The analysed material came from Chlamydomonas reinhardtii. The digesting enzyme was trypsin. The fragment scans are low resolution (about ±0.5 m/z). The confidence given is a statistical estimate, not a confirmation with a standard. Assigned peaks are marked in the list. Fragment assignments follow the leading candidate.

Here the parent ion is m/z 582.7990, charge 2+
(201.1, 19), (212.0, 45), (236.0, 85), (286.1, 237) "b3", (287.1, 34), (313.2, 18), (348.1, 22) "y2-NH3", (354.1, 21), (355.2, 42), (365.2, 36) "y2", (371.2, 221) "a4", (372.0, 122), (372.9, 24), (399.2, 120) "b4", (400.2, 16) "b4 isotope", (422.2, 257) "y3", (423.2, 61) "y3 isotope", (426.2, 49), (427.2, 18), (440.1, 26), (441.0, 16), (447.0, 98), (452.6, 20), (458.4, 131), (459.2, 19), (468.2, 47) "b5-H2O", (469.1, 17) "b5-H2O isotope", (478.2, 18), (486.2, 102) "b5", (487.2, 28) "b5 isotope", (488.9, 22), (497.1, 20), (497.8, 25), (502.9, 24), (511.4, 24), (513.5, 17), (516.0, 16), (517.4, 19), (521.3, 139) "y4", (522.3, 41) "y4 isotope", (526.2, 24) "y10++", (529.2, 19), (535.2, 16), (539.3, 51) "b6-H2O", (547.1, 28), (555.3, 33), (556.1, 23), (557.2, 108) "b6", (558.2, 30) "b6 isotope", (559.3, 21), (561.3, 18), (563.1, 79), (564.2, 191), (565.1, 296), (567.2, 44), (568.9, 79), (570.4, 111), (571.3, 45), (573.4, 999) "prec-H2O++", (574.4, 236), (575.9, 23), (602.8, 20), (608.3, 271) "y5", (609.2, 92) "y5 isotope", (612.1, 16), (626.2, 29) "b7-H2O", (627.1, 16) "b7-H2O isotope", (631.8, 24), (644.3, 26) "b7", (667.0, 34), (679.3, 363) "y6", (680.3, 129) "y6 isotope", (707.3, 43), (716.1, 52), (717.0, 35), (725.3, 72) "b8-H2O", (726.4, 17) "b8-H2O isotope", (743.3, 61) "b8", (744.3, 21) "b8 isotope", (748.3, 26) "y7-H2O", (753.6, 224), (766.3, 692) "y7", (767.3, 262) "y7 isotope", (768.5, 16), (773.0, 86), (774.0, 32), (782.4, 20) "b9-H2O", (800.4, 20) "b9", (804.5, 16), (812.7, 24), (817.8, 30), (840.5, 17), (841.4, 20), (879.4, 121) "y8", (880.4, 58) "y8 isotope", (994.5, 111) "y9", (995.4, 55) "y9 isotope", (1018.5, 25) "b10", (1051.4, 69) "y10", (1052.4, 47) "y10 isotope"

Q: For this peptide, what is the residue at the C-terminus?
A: K (lysine).

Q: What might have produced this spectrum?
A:
* LGDLSASVGW[Dioxidation]K (strong)

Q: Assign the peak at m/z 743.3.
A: At m/z 743.3 the ion is b8, which denotes the first 8 residues (LGDLSASV), charge 1+.

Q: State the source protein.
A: 60S ribosomal protein L13a (CHLRE_12g532550v5, A0A2K3D4X3), residues 124 to 134.